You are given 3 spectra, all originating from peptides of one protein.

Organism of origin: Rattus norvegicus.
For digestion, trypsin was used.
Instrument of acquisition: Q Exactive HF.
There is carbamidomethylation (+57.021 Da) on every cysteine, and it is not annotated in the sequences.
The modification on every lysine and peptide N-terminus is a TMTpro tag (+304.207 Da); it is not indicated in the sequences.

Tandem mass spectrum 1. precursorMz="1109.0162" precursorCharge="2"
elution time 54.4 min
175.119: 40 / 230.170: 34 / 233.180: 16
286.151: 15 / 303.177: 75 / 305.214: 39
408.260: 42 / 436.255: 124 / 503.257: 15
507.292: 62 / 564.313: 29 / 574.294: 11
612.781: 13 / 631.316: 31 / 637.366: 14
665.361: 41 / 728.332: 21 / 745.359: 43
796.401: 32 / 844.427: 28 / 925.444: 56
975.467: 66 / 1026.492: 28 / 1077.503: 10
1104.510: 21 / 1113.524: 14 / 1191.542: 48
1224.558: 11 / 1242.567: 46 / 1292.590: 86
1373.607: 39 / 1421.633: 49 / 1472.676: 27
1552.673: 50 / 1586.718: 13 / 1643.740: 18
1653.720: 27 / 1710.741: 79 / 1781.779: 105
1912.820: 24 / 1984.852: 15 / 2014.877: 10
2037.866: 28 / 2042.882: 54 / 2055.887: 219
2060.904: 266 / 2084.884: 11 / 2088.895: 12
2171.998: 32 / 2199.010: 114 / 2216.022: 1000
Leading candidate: MAGTMETSEMVNGAAEQR [0.99]
Marked peaks:
| m/z | ion |
|---|---|
| 175.119 | y_1 |
| 286.151 | y_2-NH3 |
| 303.177 | y_2 |
| 305.214 | cleaved tag |
| 408.260 | a_1 |
| 436.255 | b_1 |
| 503.257 | y_4 |
| 507.292 | b_2 |
| 564.313 | b_3 |
| 574.294 | y_5 |
| 631.316 | y_6 |
| 637.366 | a_4 |
| 665.361 | b_4 |
| 728.332 | y_7-NH3 |
| 745.359 | y_7 |
| 796.401 | b_5 |
| 844.427 | y_8 |
| 925.444 | b_6 |
| 975.467 | y_9 |
| 1026.492 | b_7 |
| 1104.510 | y_10 |
| 1113.524 | b_8 |
| 1191.542 | y_11 |
| 1224.558 | b_9-H2O |
| 1242.567 | b_9 |
| 1292.590 | y_12 |
| 1373.607 | b_10 |
| 1421.633 | y_13 |
| 1472.676 | b_11 |
| 1552.673 | y_14 |
| 1586.718 | b_12 |
| 1643.740 | b_13 |
| 1653.720 | y_15 |
| 1710.741 | y_16 |
| 1781.779 | y_17 |

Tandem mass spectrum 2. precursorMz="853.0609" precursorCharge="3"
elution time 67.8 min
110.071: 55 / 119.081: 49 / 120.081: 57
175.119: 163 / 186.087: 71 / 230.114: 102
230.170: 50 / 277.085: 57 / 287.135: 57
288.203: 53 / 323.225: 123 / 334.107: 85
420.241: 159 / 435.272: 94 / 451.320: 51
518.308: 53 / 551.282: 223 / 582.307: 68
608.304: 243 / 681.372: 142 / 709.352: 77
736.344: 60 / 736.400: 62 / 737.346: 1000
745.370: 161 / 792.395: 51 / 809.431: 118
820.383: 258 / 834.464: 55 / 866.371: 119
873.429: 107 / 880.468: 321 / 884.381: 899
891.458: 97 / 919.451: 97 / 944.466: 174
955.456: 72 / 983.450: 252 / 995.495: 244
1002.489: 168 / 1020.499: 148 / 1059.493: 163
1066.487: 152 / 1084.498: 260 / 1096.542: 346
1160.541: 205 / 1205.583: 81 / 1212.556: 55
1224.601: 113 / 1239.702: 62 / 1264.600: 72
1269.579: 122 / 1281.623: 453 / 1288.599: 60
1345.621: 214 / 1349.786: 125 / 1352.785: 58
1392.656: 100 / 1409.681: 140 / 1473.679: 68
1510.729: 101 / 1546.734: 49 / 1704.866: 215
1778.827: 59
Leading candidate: DMGEM[Oxidation]VTQGQTDAQYM[Oxidation]FLR [0.99]
Marked peaks:
| m/z | ion |
|---|---|
| 120.081 | immonium F |
| 175.119 | y_1 |
| 186.087 | QG internal |
| 230.114 | TQ internal |
| 277.085 | EM[Oxidation] internal |
| 287.135 | TQG internal |
| 288.203 | y_2 |
| 334.107 | GEM[Oxidation] internal |
| 420.241 | b_1 |
| 435.272 | y_3 |
| 518.308 | y_4-CH4SO |
| 551.282 | b_2 |
| 582.307 | y_4 |
| 608.304 | b_3 |
| 681.372 | y_5-CH4SO |
| 709.352 | a_4 |
| 737.346 | b_4 |
| 745.370 | y_5 |
| 809.431 | y_6-CH4SO |
| 820.383 | b_5-CH4SO |
| 866.371 | b_5-H2O |
| 873.429 | y_6 |
| 880.468 | y_7-CH4SO |
| 884.381 | b_5 |
| 919.451 | b_6-CH4SO |
| 944.466 | y_7 |
| 955.456 | a_6 |
| 983.450 | b_6 |
| 995.495 | y_8-CH4SO |
| 1020.499 | b_7-CH4SO |
| 1059.493 | y_8 |
| 1066.487 | b_7-H2O |
| 1084.498 | b_7 |
| 1096.542 | y_9-CH4SO |
| 1160.541 | y_9 |
| 1205.583 | b_9-CH4SO |
| 1212.556 | b_8 |
| 1224.601 | y_10-CH4SO |
| 1269.579 | b_9 |
| 1281.623 | y_11-CH4SO |
| 1288.599 | y_10 |
| 1345.621 | y_11 |
| 1409.681 | y_12-CH4SO |
| 1473.679 | y_12 |
| 1510.729 | y_13-CH4SO |

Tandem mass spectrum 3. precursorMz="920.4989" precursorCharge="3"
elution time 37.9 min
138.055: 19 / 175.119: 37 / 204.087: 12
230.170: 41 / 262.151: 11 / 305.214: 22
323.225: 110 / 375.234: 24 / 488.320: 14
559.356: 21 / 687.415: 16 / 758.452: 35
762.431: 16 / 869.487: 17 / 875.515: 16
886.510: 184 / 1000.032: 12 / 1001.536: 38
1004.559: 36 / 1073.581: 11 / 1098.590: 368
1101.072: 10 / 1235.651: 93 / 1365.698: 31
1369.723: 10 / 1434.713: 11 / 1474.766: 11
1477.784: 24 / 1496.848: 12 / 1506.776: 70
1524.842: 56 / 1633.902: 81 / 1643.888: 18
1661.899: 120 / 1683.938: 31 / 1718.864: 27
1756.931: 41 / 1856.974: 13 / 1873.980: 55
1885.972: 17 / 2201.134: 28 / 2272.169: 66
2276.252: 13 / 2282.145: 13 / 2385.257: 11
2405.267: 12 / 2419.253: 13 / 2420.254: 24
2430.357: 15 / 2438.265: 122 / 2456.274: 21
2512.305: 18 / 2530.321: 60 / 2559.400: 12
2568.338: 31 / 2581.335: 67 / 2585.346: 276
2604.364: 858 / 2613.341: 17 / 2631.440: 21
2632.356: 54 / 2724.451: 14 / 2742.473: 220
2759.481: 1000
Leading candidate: EAEKLESEHPDQAQAILSR [0.99]
Marked peaks:
| m/z | ion |
|---|---|
| 175.119 | y_1 |
| 262.151 | y_2 |
| 305.214 | cleaved tag |
| 375.234 | y_3 |
| 488.320 | y_4 |
| 559.356 | y_5 |
| 687.415 | y_6 |
| 758.452 | y_7 |
| 869.487 | y_8-NH3 |
| 886.510 | y_8 |
| 1001.536 | y_9 |
| 1098.590 | y_10 |
| 1101.072 | b_14++ |
| 1235.651 | y_11 |
| 1496.848 | a_8 |
| 1524.842 | b_8 |
| 1633.902 | a_9 |
| 1643.888 | b_9-H2O |
| 1661.899 | b_9 |
| 1873.980 | b_11 |
| 2201.134 | b_14 |
| 2272.169 | b_15 |
| 2385.257 | b_16 |
| 2568.338 | b_18-NH3 |
| 2759.481 | p |

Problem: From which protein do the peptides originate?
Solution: Spectrin beta chain (Sptbn1, A6JQC5).